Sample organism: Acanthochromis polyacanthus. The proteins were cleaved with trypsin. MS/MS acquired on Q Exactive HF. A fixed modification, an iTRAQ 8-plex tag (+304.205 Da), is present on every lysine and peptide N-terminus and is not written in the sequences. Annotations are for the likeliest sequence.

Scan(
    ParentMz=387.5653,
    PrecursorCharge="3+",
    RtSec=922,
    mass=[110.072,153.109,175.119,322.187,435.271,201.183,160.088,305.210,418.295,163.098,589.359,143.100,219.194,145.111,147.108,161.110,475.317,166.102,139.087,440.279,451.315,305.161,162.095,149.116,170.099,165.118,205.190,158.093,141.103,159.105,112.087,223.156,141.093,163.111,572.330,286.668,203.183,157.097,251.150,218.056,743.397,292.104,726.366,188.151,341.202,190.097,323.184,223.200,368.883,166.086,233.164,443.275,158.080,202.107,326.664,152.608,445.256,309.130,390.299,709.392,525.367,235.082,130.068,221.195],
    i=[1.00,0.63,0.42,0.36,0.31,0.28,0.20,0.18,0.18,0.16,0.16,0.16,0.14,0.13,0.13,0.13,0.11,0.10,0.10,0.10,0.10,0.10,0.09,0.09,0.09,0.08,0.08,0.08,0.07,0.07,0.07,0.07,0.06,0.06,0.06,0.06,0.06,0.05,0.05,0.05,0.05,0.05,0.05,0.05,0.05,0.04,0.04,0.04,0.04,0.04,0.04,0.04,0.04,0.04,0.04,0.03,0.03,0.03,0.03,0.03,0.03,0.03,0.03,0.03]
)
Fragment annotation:
175.119: y1 +R
322.187: y2 +F
435.271: y3 +I
572.330: y4 +H
286.668: y4++
743.397: y6 +GN
418.295: b1 +L
475.317: b2 +G
589.359: b3 +N
158.093: y1-NH3
305.161: y2-NH3
726.366: y6-NH3
709.392: b4-NH3
390.299: a1
223.156: HI-CO internal
251.150: HI internal
309.130: GNH internal
110.072: imm(H)
112.087: imm(R-NH3)
305.210: intact tag
Rank 1: LGNHIFR 0.99
PTMs: only the fixed ones
Elemental formula: C46[13C]7H85N16[15N]O12
Share of listed intensity explained: 46%
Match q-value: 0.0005
Measured neutral mass: 1159.674 Da
Stretches of unproven order: none